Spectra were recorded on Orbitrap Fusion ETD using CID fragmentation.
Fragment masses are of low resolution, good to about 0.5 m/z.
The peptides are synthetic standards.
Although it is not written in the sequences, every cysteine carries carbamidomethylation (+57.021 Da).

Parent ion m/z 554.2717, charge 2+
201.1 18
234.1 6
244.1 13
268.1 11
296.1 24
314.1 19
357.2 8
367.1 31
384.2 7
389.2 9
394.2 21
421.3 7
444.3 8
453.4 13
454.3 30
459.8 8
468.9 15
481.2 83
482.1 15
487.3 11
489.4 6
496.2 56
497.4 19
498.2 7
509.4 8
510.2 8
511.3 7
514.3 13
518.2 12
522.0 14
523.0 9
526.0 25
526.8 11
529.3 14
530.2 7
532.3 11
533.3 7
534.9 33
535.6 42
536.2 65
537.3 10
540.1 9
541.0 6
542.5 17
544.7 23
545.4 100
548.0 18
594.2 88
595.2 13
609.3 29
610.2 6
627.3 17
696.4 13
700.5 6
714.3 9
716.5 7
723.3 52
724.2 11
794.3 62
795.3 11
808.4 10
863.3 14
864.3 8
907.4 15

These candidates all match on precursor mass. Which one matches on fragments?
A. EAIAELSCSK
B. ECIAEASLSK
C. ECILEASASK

EAIAELSCSK, option A. The b and y ions that match come to 14 for A, 2 for B and 3 for C.

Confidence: firm
Identified fragments: 234.1 (y2) | 394.2 (y3) | 481.2 (y4) | 594.2 (y5) | 723.3 (y6) | 794.3 (y7) | 907.4 (y8) | 454.3 (y8^2) | 201.1 (b2) | 314.1 (b3) | 514.3 (b5) | 627.3 (b6) | 714.3 (b7) | 296.1 (b3-H2O) | 496.2 (b5-H2O) | 609.3 (b6-H2O) | 696.4 (b7-H2O) | 357.2 (a4) | 545.4 (p-H2O^2) | 482.1 (y4 iso1) | 595.2 (y5 iso1) | 610.2 (b6-H2O iso1) | 724.2 (y6 iso1) | 795.3 (y7 iso1)